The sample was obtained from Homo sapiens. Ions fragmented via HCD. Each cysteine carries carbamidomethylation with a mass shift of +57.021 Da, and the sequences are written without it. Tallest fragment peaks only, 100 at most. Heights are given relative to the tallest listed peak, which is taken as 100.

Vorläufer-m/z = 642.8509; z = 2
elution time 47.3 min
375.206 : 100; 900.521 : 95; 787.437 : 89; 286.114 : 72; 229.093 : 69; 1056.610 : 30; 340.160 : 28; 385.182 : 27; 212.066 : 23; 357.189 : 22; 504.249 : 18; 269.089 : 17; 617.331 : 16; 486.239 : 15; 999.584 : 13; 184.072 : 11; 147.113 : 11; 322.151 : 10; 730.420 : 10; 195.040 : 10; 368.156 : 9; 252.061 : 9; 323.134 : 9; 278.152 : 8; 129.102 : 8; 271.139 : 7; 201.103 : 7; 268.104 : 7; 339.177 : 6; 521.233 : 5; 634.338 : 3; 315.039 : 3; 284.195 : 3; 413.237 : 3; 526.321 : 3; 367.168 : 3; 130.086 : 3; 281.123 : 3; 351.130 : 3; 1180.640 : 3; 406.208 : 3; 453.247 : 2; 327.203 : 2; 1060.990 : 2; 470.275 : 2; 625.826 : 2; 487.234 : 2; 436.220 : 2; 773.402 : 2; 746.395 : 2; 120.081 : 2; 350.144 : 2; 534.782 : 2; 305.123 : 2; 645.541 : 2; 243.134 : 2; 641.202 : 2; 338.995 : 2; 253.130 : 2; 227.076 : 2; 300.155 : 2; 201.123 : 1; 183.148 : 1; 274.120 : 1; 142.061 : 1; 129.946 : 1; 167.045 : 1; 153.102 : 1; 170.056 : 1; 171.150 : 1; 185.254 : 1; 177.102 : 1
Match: NNGVIGLLEPMK
Confidence: very high
Other possibilities: none
Mods: none
Calculated monoisotopic mass: 1283.6908 Da
Precursor mass error: -2.7 ppm
Backbone bonds with an ion: 10 of 11
Protein: Regulator of chromosome condensation (RCC1, P18754)
Protein's organism: Homo sapiens
Explained peaks:
| m/z | ion |
|---|---|
| 147.113 | y1 |
| 278.152 | y2 |
| 375.206 | y3 |
| 504.249 | y4 |
| 617.331 | y5 |
| 730.420 | y6 |
| 787.437 | y7 |
| 900.521 | y8 |
| 999.584 | y9 |
| 1056.610 | y10 |
| 229.093 | b2 |
| 286.114 | b3 |
| 385.182 | b4 |
| 129.102 | y1-H2O |
| 130.086 | y1-NH3 |
| 486.239 | y4-H2O |
| 212.066 | b2-NH3 |
| 268.104 | b3-H2O |
| 269.089 | b3-NH3 |
| 367.168 | b4-H2O |
| 368.156 | b4-NH3 |
| 357.189 | a4 |
| 634.338 | precursor-NH3²⁺ |
| 243.134 | internal-LE |
| 271.139 | internal-NGV |
| 284.195 | internal-IGL |
| 327.203 | internal-GVIG |
| 413.237 | internal-GLLE |